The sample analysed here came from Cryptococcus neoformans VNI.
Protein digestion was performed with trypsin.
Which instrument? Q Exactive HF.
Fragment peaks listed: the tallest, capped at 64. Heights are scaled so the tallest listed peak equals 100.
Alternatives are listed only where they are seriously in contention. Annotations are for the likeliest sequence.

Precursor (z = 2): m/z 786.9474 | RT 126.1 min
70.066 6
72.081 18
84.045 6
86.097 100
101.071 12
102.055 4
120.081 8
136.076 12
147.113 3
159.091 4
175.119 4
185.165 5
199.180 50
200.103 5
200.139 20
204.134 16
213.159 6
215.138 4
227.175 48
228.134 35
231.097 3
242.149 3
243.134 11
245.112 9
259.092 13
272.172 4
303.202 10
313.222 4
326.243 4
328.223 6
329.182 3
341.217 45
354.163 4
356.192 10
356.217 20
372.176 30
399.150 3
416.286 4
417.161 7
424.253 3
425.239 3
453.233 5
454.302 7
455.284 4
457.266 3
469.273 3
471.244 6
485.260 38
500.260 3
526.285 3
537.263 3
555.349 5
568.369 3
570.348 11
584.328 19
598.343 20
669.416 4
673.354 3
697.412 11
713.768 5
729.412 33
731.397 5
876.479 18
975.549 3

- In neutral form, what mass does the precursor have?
  1571.880 Da, found by subtracting 1.00728 from the m/z and multiplying the difference by 2.

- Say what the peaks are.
  y1 = 147.113, y2 = 204.134, y3 = 303.202, y4 = 416.286, y7 = 729.412, y8 = 876.479, y9 = 975.549, b2 = 227.175, b3 = 356.217, b4 = 485.260, b5 = 598.343, b6 = 697.412, a2 = 199.180, a3 = 328.223, a4 = 457.266, a5 = 570.348, a6 = 669.416, int LV-CO = 185.165, int LV = 213.159, int LE-CO = 215.138, int EE-CO = 231.097, int LE = 243.134, int EE = 259.092, int LEE-H2O = 354.163, int LEE = 372.176, int EELV = 471.244, int PSEIV = 526.285, Imm-P = 70.066, Imm-V = 72.081, Imm-E-H2O = 84.045, Imm-L/I = 86.097, Imm-E = 102.055, Imm-F = 120.081

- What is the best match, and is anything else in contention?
  ILEELVFPSEIVGK - 99%